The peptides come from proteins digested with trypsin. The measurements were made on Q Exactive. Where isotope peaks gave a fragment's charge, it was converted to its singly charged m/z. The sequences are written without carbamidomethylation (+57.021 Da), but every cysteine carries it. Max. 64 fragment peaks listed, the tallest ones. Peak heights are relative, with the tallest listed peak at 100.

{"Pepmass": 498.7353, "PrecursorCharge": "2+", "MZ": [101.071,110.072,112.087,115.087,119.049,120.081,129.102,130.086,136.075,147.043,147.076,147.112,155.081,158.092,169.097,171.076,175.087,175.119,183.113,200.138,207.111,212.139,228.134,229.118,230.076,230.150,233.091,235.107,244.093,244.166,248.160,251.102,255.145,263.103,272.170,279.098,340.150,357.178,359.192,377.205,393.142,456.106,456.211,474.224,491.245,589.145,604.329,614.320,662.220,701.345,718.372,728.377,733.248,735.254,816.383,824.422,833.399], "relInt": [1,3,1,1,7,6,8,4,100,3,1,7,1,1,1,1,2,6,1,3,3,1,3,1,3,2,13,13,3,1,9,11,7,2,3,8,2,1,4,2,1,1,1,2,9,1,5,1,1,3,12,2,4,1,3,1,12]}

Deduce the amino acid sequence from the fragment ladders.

The precursor, m/z 498.7353 with charge state 2+, has neutral mass 995.456 Da.

y series (read from the C-terminus; start 19.018, water plus a proton):
y1 147.112: +128.094 = K
y2 248.160: +101.048 = T
y4 491.245: +243.085 = perhaps D + Q, or E + N, or G + W (order unknown)
y5 604.329: +113.084 = L/I
y6 718.372: +114.043 = N
y7 833.399: +115.027 = D
Final y -> MH+: 163.06 = Y

Start at 1.007 (a proton) and follow the b series from the N-terminus:
b2 279.098: +278.091 = perhaps D + Y, or F + M, or M + M(+15.99) (order unknown)
b3 393.142: +114.044 = N

Partial sequence: YDNL[243.085 Da]TK. Read L as L or I.

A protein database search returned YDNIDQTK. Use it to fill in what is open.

DQ accounts for the 243.085 gap (calc. 243.086).
Peptide mass: 995.456 Da (calculated).

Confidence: confident
What each peak is: 101.071 immonium Q; 129.102 y1-H2O; 130.086 y1-NH3; 136.075 immonium Y; 147.112 y1; 200.138 internal NI-CO; 228.134 internal NI; 229.118 internal ID; 230.076 internal DN; 230.150 y2-H2O; 244.093 internal DQ; 248.160 y2; 251.102 a2; 279.098 b2; 357.178 internal IDQ; 359.192 y3-NH3; 393.142 b3; 491.245 y4; 604.329 y5; 701.345 y6-NH3; 718.372 y6; 833.399 y7